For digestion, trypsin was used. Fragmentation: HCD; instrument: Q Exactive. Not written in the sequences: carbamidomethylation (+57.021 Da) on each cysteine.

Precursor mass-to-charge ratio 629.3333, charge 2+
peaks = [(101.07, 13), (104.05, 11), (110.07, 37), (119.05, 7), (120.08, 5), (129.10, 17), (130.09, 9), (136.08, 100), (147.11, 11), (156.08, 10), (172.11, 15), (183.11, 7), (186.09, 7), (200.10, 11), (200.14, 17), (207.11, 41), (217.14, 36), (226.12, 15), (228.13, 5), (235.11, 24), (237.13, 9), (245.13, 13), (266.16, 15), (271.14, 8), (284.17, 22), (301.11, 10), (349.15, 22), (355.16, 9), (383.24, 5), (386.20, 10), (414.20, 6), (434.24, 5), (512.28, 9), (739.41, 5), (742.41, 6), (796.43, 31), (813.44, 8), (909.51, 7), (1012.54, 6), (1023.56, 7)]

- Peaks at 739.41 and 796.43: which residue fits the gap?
  Subtraction gives 57.02, which matches the residue mass of glycine (G) (57.02).

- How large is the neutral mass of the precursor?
  1256.652 Da, i.e. (m/z − 1.00728) × 2.

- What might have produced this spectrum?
    YANIGDQLVHK - high, 99%

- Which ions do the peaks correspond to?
  immonium Q at 101.07, immonium H at 110.07, y1-H2O at 129.10, y1-NH3 at 130.09, immonium Y at 136.08, y1 at 147.11, int(AN) at 186.09, int(NI-CO) at 200.14, a2 at 207.11, int(NI) at 228.13, b2 at 235.11, int(VH) at 237.13, y2-H2O at 266.16, y2 at 284.17, int(GDQ) at 301.11, b3 at 349.15, y3 at 383.24, int(IGDQ) at 414.20, y9^2+ at 512.28, y6 at 739.41, y7 at 796.43, y8 at 909.51, y9 at 1023.56

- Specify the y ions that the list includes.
  y1, y2, y3, y6, y7, y8 and y9.

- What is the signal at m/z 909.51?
  The peak at m/z 909.51 is y8: the last 8 residues (IGDQLVHK), charge 1+.

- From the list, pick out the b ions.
  b2 and b3.